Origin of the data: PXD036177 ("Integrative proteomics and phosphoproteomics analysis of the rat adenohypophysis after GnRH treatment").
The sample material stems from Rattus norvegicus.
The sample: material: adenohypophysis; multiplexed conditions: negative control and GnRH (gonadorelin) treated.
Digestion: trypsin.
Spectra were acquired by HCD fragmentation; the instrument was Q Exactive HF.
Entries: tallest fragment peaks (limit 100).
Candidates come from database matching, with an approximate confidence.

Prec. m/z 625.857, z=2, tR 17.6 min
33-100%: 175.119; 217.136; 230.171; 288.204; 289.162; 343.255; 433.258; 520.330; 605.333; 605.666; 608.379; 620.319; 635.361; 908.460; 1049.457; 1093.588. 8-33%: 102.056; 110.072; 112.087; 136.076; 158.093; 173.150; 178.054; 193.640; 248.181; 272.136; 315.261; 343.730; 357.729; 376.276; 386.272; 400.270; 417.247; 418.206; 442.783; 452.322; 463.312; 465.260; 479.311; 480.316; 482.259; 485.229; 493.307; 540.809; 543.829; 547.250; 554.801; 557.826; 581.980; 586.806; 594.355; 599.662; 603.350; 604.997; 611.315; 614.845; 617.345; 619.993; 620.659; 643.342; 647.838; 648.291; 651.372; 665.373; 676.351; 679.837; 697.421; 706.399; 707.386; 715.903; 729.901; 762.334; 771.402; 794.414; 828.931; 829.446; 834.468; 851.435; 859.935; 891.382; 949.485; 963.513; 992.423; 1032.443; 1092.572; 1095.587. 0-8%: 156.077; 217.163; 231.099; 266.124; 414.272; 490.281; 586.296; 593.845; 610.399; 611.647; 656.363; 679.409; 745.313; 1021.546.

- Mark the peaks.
    175.119 y1
  288.204 y2
  417.247 y3
  643.342 y5
  771.402 y6
  908.460 y7
  343.255 b1
  480.316 b2
  608.379 b3
  834.468 b5
  963.513 b6
  482.259 b6(2+)
  158.093 y1-NH3
  315.261 a1
  452.322 a2
  617.345 precursor-NH3(2+)
  102.056 immonium E
  110.072 immonium H
  112.087 immonium R-NH3
  230.171 tag ion

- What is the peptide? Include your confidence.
  1. [+229.1629]-LHQPEEIR, probability 99%
Another precursor seems to contribute: [+229.1629]-RPAM[+15.9949]LDNEADGSK[+229.1629], 3+, precursor 626.67. Ions: y1 376.276, y2 463.312, y3 520.330, y4 635.361, y5 706.399, y7 949.485